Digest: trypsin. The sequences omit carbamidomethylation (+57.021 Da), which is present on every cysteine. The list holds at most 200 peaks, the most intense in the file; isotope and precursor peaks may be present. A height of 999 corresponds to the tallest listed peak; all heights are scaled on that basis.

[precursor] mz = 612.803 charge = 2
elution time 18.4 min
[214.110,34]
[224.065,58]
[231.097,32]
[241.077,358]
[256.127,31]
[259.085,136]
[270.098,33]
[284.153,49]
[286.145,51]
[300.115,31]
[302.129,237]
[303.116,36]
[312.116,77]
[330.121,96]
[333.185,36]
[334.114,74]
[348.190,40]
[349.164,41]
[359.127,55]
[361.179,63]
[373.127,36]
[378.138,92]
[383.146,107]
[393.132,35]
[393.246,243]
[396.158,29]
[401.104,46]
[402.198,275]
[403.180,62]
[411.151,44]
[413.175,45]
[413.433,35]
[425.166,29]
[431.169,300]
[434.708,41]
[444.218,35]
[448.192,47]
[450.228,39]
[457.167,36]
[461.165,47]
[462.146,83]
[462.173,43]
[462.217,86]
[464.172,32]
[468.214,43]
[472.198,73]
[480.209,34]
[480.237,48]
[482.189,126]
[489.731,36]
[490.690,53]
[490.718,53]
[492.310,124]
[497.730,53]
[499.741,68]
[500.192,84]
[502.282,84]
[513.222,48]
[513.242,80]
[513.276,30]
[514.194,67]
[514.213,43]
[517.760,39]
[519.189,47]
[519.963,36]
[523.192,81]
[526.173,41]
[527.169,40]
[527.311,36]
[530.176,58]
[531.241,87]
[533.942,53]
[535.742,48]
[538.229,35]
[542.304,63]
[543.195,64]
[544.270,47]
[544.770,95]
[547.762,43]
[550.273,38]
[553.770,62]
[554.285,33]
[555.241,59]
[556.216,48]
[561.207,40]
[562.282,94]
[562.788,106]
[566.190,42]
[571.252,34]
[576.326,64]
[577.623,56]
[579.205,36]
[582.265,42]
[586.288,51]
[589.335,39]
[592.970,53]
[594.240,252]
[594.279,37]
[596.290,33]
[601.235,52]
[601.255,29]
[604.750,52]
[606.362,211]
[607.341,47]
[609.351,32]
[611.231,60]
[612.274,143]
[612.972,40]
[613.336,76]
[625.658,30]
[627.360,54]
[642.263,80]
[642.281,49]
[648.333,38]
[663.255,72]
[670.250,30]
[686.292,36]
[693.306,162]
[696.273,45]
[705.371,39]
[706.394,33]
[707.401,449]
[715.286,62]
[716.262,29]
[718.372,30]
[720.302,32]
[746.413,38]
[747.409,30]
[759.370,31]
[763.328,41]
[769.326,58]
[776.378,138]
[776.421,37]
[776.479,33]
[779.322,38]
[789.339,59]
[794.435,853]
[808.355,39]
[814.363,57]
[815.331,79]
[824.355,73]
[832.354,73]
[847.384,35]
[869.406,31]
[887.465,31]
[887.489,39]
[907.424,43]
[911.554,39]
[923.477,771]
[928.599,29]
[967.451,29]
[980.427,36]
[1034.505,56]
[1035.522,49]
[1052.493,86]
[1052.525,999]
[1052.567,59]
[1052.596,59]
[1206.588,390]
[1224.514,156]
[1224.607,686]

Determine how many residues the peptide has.
The peptide is 11 residues long.

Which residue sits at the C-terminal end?
K (lysine).

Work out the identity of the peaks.
- 302.129: b3
- 393.246: y3
- 402.198: int STNV
- 403.180: a4
- 431.169: b4
- 492.310: y4
- 500.192: b5-H2O
- 517.760: y9-H2O 2+
- 553.770: y10-NH3 2+
- 562.282: y10 2+
- 562.788: y10 2+ M+1
- 589.335: y5-NH3
- 601.235: b6-H2O
- 606.362: y5
- 707.401: y6
- 715.286: b7-H2O
- 716.262: b7-NH3
- 776.421: y7-H2O
- 794.435: y7
- 814.363: b8-H2O
- 815.331: b8-NH3
- 832.354: b8
- 923.477: y8
- 1034.505: y9-H2O
- 1052.525: y9
- 1224.607: precursor

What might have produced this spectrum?
TAQ[Deamidated]ESTNVFVK
Confidence: 99%

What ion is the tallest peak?
m/z 1052.525 is identified as y9, representing the last 9 residues (QESTNVFVK), charge 1+.

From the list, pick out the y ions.
y3, y4, y5, y6, y7, y8, y9 and y10.

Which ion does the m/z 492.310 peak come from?
At m/z 492.310: y4, corresponding to the last 4 residues (VFVK), charge 1+.

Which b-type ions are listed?
b3, b4 and b8.